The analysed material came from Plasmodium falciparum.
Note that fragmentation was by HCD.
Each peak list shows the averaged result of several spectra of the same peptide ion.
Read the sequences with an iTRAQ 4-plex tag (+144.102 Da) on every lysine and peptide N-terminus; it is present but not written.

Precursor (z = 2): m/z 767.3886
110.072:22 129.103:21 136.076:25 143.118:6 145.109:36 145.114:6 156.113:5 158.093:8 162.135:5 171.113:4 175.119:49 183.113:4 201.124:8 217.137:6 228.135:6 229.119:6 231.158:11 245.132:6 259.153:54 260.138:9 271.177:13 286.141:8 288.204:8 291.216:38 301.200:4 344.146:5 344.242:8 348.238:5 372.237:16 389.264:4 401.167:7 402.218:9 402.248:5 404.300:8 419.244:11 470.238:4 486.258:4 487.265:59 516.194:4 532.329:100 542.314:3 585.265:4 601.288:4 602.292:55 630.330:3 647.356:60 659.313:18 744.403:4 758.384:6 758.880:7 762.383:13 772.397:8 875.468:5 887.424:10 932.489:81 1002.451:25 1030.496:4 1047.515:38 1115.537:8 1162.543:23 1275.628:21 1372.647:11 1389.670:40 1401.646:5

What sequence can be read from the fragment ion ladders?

Precursor record: m/z 767.3886 | charge 2+ | neutral mass 1532.763 Da.

Beginning at water plus a proton (19.018), read the y ions from the C-terminus:
y1 175.119: +156.101 = R
y2 288.204: +113.085 = L/I
y3 419.244: +131.040 = M
y4 532.329: +113.085 = L/I
y5 647.356: +115.027 = D
y6 762.383: +115.027 = D
y7 875.468: +113.085 = L/I
y8 932.489: +57.021 = G
y9 1047.515: +115.026 = D
y10 1162.543: +115.028 = D
y11 1275.628: +113.085 = L/I
Interval from the last y ion to the full peptide (MH+): 258.14 = N with the terminal +144.10

b series, N-terminal end first, starting from the mass of a proton (1.007):
b1 259.153: +258.146 = N with the terminal +144.10
b2 372.237: +113.084 = L/I
b3 487.265: +115.028 = D
b4 602.292: +115.027 = D
b5 659.313: +57.021 = G
b6 772.397: +113.084 = L/I
b7 887.424: +115.027 = D
b8 1002.451: +115.027 = D
b9 1115.537: +113.086 = L/I
Subtracting water and the last b ion from MH+: 400.22 = an open gap

The matching peptide is NLDDGIDDIMLR; 1532.763 Da is its calculated mass. Telling L from I takes more than these masses.

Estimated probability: 0.99
Peaks accounted for: 143.118 (internal-GI-CO), 145.109 (tag ion), 158.093 (y(1)-NH3), 171.113 (internal-GI), 175.119 (y(1)), 201.124 (internal-LD-CO), 217.137 (internal-IM-CO), 229.119 (internal-LD), 231.158 (a(1)), 245.132 (internal-IM), 259.153 (b(1)), 271.177 (y(2)-NH3), 286.141 (internal-DGI), 288.204 (y(2)), 344.146 (internal-LDD), 344.242 (a(2)), 372.237 (b(2)), 401.167 (internal-LDDG), 402.218 (y(3)-NH3), 419.244 (y(3)), 470.238 (b(3)-NH3), 487.265 (b(3)), 532.329 (y(4)), 585.265 (b(4)-NH3), 602.292 (b(4)), 630.330 (y(5)-NH3), 647.356 (y(5)), 659.313 (b(5)), 744.403 (a(6)), 758.384 (prec-H2O++), 758.880 (prec-NH3++), 762.383 (y(6)), 772.397 (b(6)), 875.468 (y(7)), 887.424 (b(7)), 932.489 (y(8)), 1002.451 (b(8)), 1030.496 (y(9)-NH3), 1047.515 (y(9)), 1115.537 (b(9)), 1162.543 (y(10)), 1275.628 (y(11))